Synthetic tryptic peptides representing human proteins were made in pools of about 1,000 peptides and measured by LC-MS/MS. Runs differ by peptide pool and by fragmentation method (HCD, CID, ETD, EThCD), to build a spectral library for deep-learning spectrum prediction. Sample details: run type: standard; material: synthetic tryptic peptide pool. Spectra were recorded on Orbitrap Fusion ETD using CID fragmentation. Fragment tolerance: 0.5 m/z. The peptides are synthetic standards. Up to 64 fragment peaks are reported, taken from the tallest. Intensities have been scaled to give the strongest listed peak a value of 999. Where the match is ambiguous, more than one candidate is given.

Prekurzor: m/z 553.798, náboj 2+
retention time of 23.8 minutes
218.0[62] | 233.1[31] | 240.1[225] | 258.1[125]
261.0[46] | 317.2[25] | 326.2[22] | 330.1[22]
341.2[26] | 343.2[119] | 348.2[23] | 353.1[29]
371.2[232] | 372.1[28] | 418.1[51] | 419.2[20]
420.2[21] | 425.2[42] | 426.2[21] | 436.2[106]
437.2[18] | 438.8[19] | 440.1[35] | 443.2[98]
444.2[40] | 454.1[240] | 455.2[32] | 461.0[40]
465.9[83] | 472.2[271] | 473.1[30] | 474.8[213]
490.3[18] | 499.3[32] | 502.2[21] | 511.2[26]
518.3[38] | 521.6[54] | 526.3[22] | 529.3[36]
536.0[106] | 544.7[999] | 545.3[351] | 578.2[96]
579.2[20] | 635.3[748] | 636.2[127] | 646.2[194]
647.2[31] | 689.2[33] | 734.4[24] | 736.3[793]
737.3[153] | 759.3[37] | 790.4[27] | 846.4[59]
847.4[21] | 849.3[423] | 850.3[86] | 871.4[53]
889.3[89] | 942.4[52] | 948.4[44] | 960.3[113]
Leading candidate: ASVLTGC[Carbamidomethyl]TVAK
Conf.: confident
PTMs: carbamidomethylation on C7
Elemental formula: C46H83N13O16S
Calculated mass: 1105.5801 Da
Matched intensity: 79%
Neutral mass: 1105.581 Da
Assignments: y2 +AK (218.0), y3 +V (317.2), y4 +T (418.1), y5 +C[Carbamidomethyl] (578.2), y6 +G (635.3), y7 +T (736.3), y8 +L (849.3), y8^2 (425.2), y9 +V (948.4), y9^2 (474.8), y10^2 +S (518.3), b3 +ASV (258.1), b4 +L (371.2), b5 +T (472.2), b6 +G (529.3), b7 +C[Carbamidomethyl] (689.2), b8 +T (790.4), b9 +V (889.3), b10 +A (960.3), y9-18^2 (465.9), b3-18 (240.1), b4-18 (353.1), b5-18 (454.1), b6-18 (511.2), b9-18 (871.4), b10-18 (942.4), a4 (343.2), parent-18^2 (544.7), b4 iso1 (372.1), b5-18 iso1 (455.2), b5 iso1 (473.1), y5 iso1 (579.2), y6 iso1 (636.2), y7 iso1 (737.3), y8 iso1 (850.3)